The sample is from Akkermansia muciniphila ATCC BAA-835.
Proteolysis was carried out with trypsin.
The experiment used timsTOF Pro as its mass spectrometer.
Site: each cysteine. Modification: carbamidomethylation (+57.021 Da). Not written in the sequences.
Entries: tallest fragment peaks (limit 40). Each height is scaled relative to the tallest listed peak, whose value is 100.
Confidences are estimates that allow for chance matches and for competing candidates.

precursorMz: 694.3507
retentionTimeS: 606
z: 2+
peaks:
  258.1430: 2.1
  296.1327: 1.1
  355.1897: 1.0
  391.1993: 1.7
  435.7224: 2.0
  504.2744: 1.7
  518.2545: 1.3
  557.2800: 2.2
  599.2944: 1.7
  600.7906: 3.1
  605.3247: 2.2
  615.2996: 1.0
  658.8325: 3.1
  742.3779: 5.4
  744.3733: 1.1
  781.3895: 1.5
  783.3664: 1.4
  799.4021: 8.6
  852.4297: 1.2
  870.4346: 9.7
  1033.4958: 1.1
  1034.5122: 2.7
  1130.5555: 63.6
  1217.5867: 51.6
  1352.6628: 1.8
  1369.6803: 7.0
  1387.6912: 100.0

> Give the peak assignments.
391.1993 → y3 +SER
504.2744 → y4 +L
605.3247 → y5 +T
742.3779 → y6 +H
799.4021 → y7 +G
870.4346 → y8 +A
435.7224 → y8 2+
1033.4958 → y9 +Y
1130.5555 → y10 +P
1217.5867 → y11 +S
658.8325 → y12 2+ +V
258.1430 → b3 +AVS
355.1897 → b4 +P
518.2545 → b5 +Y
783.3664 → b8 +AGH
781.3895 → y7-H2O
852.4297 → y8-H2O
600.7906 → y11-NH3 2+
1387.6912 → p
296.1327 → int GHT

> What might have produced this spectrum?
AVSPYAGHTLSER [0.99]

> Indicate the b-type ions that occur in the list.
b3, b4, b5 and b8.